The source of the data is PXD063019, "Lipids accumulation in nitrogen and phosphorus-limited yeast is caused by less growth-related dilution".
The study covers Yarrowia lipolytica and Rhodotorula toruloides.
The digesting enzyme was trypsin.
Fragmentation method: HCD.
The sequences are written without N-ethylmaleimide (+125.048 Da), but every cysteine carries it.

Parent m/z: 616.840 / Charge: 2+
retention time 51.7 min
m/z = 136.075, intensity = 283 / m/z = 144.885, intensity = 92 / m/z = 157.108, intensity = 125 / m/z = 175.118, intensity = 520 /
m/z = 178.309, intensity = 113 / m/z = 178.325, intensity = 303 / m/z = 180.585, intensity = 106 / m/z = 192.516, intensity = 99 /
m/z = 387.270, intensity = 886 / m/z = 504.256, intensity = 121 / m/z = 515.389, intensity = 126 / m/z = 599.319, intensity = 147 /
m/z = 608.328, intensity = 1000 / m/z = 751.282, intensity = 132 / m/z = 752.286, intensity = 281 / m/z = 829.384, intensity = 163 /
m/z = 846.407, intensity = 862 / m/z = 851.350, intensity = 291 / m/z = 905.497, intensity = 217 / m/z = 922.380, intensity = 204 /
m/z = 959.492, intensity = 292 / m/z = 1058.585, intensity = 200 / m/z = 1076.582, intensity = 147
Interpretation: REAFINDLVR (prob. 0.99)
Modifications: none
Formula: C54H89N17O16
Theoretical neutral mass: 1231.6673 Da
Explained intensity: 61%
Bonds covered: 5 of 9
Observed mass: 1231.665 Da
Peak identities: 157.108 = y(1)-H2O, 175.118 = y(1), 387.270 = y(3), 504.256 = b(4), 608.328 = precursor-NH3 2+, 829.384 = b(7)-NH3, 846.407 = b(7), 959.492 = b(8), 1076.582 = y(9)